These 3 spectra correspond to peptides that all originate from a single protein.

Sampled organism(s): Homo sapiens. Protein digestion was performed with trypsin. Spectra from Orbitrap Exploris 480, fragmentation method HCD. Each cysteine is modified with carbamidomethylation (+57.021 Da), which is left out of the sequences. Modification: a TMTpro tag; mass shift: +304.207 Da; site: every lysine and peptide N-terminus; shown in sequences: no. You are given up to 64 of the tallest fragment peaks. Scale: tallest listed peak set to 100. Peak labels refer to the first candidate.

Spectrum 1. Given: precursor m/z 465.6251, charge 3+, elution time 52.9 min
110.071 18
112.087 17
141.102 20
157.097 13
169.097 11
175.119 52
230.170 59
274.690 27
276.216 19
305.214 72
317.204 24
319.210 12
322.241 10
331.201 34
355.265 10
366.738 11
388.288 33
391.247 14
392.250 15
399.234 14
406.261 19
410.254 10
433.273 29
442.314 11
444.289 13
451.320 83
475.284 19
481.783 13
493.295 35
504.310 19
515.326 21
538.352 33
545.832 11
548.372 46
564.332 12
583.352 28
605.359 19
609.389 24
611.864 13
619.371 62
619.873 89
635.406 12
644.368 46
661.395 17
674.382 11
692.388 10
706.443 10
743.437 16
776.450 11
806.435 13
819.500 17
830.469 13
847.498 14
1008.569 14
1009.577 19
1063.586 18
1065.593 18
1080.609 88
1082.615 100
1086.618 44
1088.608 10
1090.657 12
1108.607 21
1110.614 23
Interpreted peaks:
ion	m/z
y1	451.320
intact tag	305.214
y2	548.372
b3-NH3	644.368
b3++	331.201
y2++	274.690
b2-NH3	515.326
b3	661.395
imm(R-NH3)	112.087
a5	819.500
b4-NH3	743.437
b5	847.498
b5-NH3	830.469
y3	635.406
Interpretation: RAEVSPK
Probability: 90%
Next best: none in contention
Probably co-isolated: QATSPASK (3+), giving b2 504.310, y2 538.352, b3 605.359, y3 609.389, b4 692.388, y4 706.443

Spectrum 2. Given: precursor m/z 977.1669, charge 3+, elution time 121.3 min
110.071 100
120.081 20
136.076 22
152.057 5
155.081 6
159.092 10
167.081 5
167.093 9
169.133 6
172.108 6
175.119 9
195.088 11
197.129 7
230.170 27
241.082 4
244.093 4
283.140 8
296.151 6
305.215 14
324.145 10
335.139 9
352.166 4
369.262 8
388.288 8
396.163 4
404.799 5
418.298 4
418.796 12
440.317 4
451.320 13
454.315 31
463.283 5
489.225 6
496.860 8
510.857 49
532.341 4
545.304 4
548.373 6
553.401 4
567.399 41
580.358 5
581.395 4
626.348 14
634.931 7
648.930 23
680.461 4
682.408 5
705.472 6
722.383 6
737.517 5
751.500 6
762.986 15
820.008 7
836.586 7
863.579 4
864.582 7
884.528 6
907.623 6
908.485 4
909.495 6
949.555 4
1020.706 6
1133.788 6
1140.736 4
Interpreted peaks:
ion	m/z
imm(H)	110.071
b4++	510.857
b5++	567.399
b3++	454.315
b6++	648.930
imm(Y)	136.076
imm(F)	120.081
b8++	762.986
intact tag	305.215
b2++	418.796
int. GH	195.088
imm(W)	159.092
int. HW	324.145
int. GH-CO	167.093
b1++	369.262
b2	836.586
b9++	820.008
y3	489.225
b3	907.623
int. HW-CO	296.151
b5	1133.788
b7++	705.472
b10++	884.528
b4	1020.706
b1	737.517
y2	352.166
int. NE	244.093
Interpretation: KVALLYLDNEEEENDGHWF
Probability: 99%
Next best: none in contention

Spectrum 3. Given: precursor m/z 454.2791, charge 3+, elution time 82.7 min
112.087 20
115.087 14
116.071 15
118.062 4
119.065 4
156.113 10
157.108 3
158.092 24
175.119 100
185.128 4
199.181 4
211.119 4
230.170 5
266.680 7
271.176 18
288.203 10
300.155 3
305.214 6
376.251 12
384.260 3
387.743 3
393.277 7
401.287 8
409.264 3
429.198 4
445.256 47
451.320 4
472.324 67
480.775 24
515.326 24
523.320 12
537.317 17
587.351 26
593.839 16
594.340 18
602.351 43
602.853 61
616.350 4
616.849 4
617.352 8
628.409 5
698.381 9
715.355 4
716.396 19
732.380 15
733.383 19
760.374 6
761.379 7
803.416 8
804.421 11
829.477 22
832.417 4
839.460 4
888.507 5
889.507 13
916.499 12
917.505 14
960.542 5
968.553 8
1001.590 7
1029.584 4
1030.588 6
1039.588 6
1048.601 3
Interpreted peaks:
ion	m/z
y1	175.119
y4	472.324
b5++	445.256
y5	587.351
y1-NH3	158.092
b2-NH3	515.326
b6++	480.775
y7	829.477
imm(R-NH3)	112.087
y6	716.396
y2-NH3	271.176
b7++	537.317
b5	889.507
b1	376.251
y2	288.203
y6-H2O	698.381
y8-NH3	968.553
y3	401.287
b2++	266.680
intact tag	305.214
b3-NH3	628.409
b6	960.542
int. AL	185.128
int. LEDA	429.198
int. DAL	300.155
y1-H2O	157.108
b4++	387.743
y3-NH3	384.260
Interpretation: ARLEDALLR
Probability: 99%
Next best: none in contention

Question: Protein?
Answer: Synemin (SYNM, O15061).